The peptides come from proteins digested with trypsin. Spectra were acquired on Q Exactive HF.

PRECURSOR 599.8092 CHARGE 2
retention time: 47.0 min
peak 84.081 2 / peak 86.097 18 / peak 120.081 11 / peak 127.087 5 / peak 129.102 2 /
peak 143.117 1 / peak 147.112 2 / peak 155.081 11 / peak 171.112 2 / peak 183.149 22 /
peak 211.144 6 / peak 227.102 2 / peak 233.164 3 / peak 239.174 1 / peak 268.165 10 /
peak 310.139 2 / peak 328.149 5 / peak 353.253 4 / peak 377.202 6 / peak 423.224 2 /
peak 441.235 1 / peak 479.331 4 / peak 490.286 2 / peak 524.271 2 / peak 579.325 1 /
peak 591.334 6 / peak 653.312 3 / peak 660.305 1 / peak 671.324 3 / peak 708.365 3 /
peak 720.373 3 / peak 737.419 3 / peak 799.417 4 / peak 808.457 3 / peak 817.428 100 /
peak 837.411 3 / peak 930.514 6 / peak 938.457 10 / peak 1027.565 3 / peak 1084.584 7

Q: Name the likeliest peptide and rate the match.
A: LFTEEQIYR, near certain

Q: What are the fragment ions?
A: 579.325 y4; 708.365 y5; 837.411 y6; 938.457 y7; 233.164 a2; 86.097 immonium L/I; 120.081 immonium F
Probable second peptide in the scan: IGPLPETITEK, charge 2, m/z 599.34; its peaks: 147.112 y1; 171.112 b2; 268.165 b3; 377.202 y3; 490.286 y4; 591.334 y5; 720.373 y6; 817.428 y7; 930.514 y8; 1027.565 y9; 1084.584 y10